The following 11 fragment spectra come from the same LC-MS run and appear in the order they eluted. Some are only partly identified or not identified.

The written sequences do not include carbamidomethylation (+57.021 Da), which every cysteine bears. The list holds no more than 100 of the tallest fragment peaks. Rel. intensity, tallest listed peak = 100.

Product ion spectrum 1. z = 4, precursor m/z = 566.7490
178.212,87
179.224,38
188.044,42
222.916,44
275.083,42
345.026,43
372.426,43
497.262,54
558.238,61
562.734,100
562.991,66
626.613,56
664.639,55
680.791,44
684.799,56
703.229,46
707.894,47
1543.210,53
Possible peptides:
  CNLGHGHKHECDQGHGHQR - 0.60
Peak assignments: b2 (275.08); y4 (497.26); y11(2+) (680.79)

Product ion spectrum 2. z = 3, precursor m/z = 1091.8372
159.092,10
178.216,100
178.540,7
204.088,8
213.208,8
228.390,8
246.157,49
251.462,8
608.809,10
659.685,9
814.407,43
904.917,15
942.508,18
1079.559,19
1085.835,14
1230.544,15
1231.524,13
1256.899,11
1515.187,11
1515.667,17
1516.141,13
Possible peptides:
  LTWASHEKMHEDDEGPGHHHKPGLGEDAR - 0.60
Peak assignments: imm. W (159.09); y2 (246.16); y11(2+) (608.81); y8 (814.41); y17(2+) (904.92); y9 (942.51); y10 (1079.56); precursor-H2O(3+) (1085.84); b21(2+) (1230.54)

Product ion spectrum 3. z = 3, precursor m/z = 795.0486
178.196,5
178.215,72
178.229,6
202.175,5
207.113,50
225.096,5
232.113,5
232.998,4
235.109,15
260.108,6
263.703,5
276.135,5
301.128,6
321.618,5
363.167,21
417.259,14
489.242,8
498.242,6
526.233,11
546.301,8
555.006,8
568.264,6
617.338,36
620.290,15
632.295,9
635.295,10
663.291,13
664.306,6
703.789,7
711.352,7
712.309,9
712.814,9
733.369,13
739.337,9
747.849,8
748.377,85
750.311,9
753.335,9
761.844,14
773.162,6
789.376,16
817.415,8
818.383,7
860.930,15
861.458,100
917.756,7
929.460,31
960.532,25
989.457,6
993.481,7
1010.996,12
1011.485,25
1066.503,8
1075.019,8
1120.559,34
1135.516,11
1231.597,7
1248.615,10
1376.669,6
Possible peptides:
  SFQYHSKEQQCVIMAENRK - 0.99
PTMs: only the fixed ones
Matched intensity: 73%
Backbone bonds with an ion: 14 of 18
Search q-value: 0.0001
Peak assignments: a2 (207.11); internal-CV-CO (232.11); b2 (235.11); internal-CV (260.11); internal-FQ (276.14); internal-YH (301.13); b3 (363.17); y3 (417.26); b4 (526.23); y4 (546.30); b9(2+) (568.26); y5 (617.34); b10(2+) (632.30); a5 (635.30); b5 (663.29); b11-NH3(2+) (703.79); b11(2+) (712.31); b11(2+) iso1 (712.81); y6 (748.38); b12-NH3(2+) (753.34); b12(2+) (761.84); precursor-NH3(3+) (789.38); y13(2+) (817.42); b13(2+) (818.38); y14(2+) (860.93); y7 (861.46); y15(2+) (929.46); y8 (960.53); b8-H2O (989.46); y16(2+) (1011.00); y17-NH3(2+) (1066.50); y17(2+) (1075.02); y9 (1120.56); b9 (1135.52); y10-NH3 (1231.60); y10 (1248.62); y11 (1376.67)

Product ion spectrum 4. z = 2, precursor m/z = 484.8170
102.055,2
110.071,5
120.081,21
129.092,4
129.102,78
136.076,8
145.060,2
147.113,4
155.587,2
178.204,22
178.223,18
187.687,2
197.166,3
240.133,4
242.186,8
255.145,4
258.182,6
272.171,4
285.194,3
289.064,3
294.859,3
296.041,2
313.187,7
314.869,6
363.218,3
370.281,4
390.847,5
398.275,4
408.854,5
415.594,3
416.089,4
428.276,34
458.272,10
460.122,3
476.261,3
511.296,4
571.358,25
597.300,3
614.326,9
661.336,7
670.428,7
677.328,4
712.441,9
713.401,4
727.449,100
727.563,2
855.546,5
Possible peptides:
  IKGVISVPR - 0.99
PTMs: none
Matched intensity: 43%
Backbone bonds with an ion: 6 of 8
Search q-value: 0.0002
Peak assignments: b2 (242.19); y2-NH3 (255.15); y2 (272.17); internal-KGV (285.19); a4 (370.28); b4 (398.28); y8(2+) (428.28); y4 (458.27); y5 (571.36); y6 (670.43); y7 (727.45); y8 (855.55)

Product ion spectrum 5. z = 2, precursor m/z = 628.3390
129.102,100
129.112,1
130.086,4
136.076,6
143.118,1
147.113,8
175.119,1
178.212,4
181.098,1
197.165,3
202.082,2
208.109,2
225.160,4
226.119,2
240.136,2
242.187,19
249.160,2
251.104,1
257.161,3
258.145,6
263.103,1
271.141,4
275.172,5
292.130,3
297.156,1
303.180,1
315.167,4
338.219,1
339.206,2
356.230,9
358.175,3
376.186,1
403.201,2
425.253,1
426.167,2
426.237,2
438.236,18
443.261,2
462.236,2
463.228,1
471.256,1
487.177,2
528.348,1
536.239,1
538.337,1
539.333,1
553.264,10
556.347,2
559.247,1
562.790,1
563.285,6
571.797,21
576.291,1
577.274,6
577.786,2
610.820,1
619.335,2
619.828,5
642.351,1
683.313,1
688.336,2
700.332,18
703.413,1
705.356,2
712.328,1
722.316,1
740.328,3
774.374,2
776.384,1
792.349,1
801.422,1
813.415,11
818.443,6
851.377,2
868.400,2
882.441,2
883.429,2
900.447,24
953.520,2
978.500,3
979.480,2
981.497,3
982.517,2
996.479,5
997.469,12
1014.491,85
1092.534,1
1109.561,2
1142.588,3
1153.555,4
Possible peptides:
  LKNSLFDYQK - 0.99
PTMs: none
Matched intensity: 85%
Backbone bonds with an ion: 9 of 9
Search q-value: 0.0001
Peak assignments: y1-H2O (129.10); y1-NH3 (130.09); imm. Y (136.08); y1 (147.11); internal-NS (202.08); b2-NH3 (225.16); b2 (242.19); y2-H2O (257.16); y2-NH3 (258.15); internal-FD (263.10); y2 (275.17); internal-YQ (292.13); internal-NSL-H2O (297.16); internal-NSL (315.17); b3-H2O (338.22); b3-NH3 (339.21); b3 (356.23); internal-LFD (376.19); b4-H2O (425.25); internal-FDY (426.17); b4-NH3 (426.24); y3 (438.24); b4 (443.26); internal-NSLF (462.24); a5 (528.35); y4-NH3 (536.24); b5-H2O (538.34); y4 (553.26); b5 (556.35); y9-H2O(2+) (562.79); y9-NH3(2+) (563.29); y9(2+) (571.80); precursor-H2O(2+) (619.34); precursor-NH3(2+) (619.83); y5 (700.33); b6 (703.41); b7-NH3 (801.42); y6 (813.42); b7 (818.44); y7-H2O (882.44); y7-NH3 (883.43); y7 (900.45); b8 (981.50); y8-H2O (996.48); y8-NH3 (997.47); y8 (1014.49); b9-NH3 (1092.53); b9 (1109.56); y9 (1142.59)

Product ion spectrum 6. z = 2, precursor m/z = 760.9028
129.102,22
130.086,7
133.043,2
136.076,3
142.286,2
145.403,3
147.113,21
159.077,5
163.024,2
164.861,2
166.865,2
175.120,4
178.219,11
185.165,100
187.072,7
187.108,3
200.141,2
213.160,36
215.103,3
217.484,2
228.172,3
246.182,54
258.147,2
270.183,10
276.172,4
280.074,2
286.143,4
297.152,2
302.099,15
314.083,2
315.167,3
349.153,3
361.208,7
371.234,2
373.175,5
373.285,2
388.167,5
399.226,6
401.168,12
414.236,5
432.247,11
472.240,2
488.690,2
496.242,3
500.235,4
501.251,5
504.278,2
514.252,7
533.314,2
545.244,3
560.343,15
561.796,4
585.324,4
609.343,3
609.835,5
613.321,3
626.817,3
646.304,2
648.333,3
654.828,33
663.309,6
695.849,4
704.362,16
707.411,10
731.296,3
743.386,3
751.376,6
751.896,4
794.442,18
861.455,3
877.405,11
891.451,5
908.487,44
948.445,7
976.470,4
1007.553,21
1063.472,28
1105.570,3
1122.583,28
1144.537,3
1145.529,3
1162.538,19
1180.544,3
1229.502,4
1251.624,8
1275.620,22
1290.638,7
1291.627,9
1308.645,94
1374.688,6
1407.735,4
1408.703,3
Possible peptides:
  LVGEDVNSFKADVK - 0.99
PTMs: none
Matched intensity: 77%
Backbone bonds with an ion: 13 of 13
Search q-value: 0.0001
Peak assignments: y1-H2O (129.10); y1-NH3 (130.09); y1 (147.11); internal-GE-CO (159.08); a2 (185.17); internal-GE (187.07); internal-DV-CO (187.11); internal-KA (200.14); b2 (213.16); internal-DV (215.10); y2-H2O (228.17); y2 (246.18); b3 (270.18); internal-FK (276.17); internal-VGE (286.14); internal-GED (302.10); internal-KAD (315.17); internal-NSF (349.15); y3 (361.21); b4 (399.23); internal-VGED (401.17); y4-H2O (414.24); y4 (432.25); b5-H2O (496.24); y9(2+) (504.28); b5 (514.25); y5 (560.34); y10(2+) (561.80); a6 (585.32); b6 (613.32); y12(2+) (654.83); y13-NH3(2+) (695.85); y13(2+) (704.36); y6 (707.41); precursor-H2O(2+) (751.90); y7 (794.44); y8 (908.49); y9 (1007.55); y10 (1122.58); y11 (1251.62); b12 (1275.62); y12-H2O (1290.64); y12-NH3 (1291.63); y12 (1308.65); b13 (1374.69)

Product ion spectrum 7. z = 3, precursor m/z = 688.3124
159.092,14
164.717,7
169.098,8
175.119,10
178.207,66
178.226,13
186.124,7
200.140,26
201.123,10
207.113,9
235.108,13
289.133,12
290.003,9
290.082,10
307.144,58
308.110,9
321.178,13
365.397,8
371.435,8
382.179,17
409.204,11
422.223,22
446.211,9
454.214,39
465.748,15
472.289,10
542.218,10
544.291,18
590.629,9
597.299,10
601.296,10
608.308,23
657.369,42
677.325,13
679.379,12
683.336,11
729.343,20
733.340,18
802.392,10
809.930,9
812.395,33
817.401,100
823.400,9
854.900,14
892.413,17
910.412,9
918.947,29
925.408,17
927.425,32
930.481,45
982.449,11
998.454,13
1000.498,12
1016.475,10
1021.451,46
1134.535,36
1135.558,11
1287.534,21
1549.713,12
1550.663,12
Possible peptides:
  VNDGKYVCEADGFWTSSK - 0.99
PTMs: only the fixed ones
Matched intensity: 18%
Backbone bonds with an ion: 9 of 17
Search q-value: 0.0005
Peak assignments: imm. W (159.09); a2 (186.12); y3 (321.18); y4 (422.22); y5 (608.31); b6 (677.33); y7 (812.40); y16(2+) (925.41); y8 (927.43); y9 (998.45); y11 (1287.53)

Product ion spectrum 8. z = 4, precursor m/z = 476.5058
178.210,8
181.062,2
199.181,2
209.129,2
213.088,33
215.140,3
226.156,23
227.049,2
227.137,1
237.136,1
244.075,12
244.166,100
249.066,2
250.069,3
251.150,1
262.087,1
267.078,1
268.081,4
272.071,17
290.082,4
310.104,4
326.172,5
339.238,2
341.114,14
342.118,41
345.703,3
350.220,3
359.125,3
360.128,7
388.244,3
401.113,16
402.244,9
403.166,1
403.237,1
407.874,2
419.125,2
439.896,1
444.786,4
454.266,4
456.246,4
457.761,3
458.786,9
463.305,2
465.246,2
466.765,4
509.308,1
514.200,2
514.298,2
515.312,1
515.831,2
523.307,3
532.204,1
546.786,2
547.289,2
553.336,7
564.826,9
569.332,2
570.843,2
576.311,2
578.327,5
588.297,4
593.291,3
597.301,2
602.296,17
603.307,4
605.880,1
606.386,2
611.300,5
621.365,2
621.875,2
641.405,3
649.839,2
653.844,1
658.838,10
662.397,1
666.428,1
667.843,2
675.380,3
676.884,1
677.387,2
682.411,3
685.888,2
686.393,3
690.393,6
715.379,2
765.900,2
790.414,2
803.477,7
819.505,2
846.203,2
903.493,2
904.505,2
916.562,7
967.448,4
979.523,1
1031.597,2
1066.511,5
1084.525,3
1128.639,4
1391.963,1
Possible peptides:
  ECELPKIDVHLLPDPK - 0.99
PTMs: only the fixed ones
Matched intensity: 57%
Backbone bonds with an ion: 8 of 15
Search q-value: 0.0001
Peak assignments: internal-PD (213.09); y2-H2O (226.16); y2-NH3 (227.14); internal-VH (237.14); y2 (244.17); internal-HL (251.15); a2 (262.09); b2-H2O (272.07); b2 (290.08); internal-LPD (326.17); internal-LPK (339.24); internal-VHL (350.22); b3-H2O (401.11); internal-CEL (403.17); b10(3+) (407.87); b3 (419.13); internal-PKID (454.27); y4 (456.25); internal-VHLL (463.31); internal-IDVH (465.25); b4-H2O (514.20); b4 (532.20); internal-PKIDV (553.34); y10-H2O(2+) (564.83); y5 (569.33); b10-H2O(2+) (602.30); b10(2+) (611.30); b11-H2O(2+) (658.84); b11(2+) (667.84); y12-H2O(2+) (677.39); y6 (682.41); y12(2+) (686.39); internal-PKIDVH (690.39); b12-H2O(2+) (715.38); b8-H2O (967.45); b9-H2O (1066.51); b9 (1084.53); y10-H2O (1128.64)

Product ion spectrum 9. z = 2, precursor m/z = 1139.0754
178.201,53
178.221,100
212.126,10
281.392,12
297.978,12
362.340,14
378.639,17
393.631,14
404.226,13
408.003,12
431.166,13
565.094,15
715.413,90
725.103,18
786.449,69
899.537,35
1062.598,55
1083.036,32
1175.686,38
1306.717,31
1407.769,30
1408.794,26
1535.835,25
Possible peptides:
  LPQGCGEQTMIYLAPTLAASR - 0.90
PTMs: only the fixed ones
Matched intensity: 53%
Backbone bonds with an ion: 9 of 20
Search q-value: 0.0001
Peak assignments: y4 (404.23); y7 (715.41); y8 (786.45); y9 (899.54); y10 (1062.60); y11 (1175.69); y12 (1306.72); y13 (1407.77); y14 (1535.84)

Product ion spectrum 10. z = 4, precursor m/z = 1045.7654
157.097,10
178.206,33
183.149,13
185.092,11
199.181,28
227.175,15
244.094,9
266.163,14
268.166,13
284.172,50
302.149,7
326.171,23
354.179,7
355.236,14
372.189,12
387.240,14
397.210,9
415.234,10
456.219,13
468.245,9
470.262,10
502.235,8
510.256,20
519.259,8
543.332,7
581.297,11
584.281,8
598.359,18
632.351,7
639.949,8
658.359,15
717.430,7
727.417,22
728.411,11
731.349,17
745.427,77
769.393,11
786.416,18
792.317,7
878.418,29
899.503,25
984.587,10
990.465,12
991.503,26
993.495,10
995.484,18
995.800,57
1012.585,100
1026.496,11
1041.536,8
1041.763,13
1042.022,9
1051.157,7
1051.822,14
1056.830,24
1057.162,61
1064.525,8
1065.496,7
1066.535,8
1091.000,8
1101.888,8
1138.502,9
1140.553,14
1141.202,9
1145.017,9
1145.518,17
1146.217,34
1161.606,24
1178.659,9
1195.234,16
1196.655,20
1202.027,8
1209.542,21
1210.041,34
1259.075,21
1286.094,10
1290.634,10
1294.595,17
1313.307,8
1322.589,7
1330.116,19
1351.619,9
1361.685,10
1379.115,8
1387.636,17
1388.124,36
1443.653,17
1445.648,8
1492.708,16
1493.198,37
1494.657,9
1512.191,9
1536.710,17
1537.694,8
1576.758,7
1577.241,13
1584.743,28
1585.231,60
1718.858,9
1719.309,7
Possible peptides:
  LLQDKFPGIPSPLDAAVECHRGECQAEGILFFQGDHK - 0.99
PTMs: only the fixed ones
Matched intensity: 63%
Backbone bonds with an ion: 22 of 36
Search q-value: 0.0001
Peak assignments: internal-PS-CO (157.10); internal-PS (185.09); a2 (199.18); b2 (227.18); internal-QD (244.09); y2-H2O (266.16); internal-PGI (268.17); y2 (284.17); internal-FPG (302.15); internal-PLD (326.17); b3 (355.24); internal-QDK (372.19); internal-PLDA (397.21); internal-FPGI (415.23); y4 (456.22); internal-PLDAA (468.25); b4 (470.26); internal-PSPLD (510.26); internal-QDKF (519.26); internal-PSPLDA (581.30); y5 (584.28); b5 (598.36); a6 (717.43); b6-H2O (727.42); y6 (731.35); b6 (745.43); y7 (878.42); b8 (899.50); a9 (984.59); y8 (991.50); b9 (1012.59); y28(3+) (1056.83); y28(3+) iso1 (1057.16); y19(2+) (1145.02); y19(2+) iso1 (1145.52); y10 (1161.61); b11-H2O (1178.66); y20(2+) (1209.54); y20(2+) iso1 (1210.04); y21(2+) (1259.08); y22-NH3(2+) (1286.09); y22(2+) (1294.60); y23(2+) (1330.12); y12 (1361.69); y24-NH3(2+) (1379.12); y24(2+) (1387.64); y26(2+) (1492.71); y26(2+) iso1 (1493.20); y28(2+) (1584.74); y28(2+) iso1 (1585.23)

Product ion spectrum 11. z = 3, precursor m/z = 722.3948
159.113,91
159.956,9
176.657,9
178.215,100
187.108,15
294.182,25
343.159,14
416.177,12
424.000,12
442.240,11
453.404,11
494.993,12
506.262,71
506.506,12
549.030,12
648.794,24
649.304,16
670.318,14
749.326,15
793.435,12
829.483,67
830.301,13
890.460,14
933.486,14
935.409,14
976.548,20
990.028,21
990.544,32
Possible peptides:
  SVNDLYIQKQFPILPDFK - 0.90
PTMs: none
Matched intensity: 47%
Backbone bonds with an ion: 6 of 17
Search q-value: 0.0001
Peak assignments: a2 (159.11); b2 (187.11); y2 (294.18); b4 (416.18); y4 (506.26); y7 (829.48); y8 (976.55); y16(2+) (990.03)

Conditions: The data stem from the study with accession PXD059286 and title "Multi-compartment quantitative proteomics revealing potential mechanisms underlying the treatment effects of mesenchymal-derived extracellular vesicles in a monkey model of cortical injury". The sample was sourced from Macaca mulatta. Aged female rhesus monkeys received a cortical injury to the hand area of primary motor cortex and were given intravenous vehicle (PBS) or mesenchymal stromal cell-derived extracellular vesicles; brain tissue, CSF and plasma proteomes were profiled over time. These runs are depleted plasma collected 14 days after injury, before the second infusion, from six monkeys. Proteins were digested with trypsin. How were the spectra acquired? On Orbitrap Fusion Lumos, using HCD.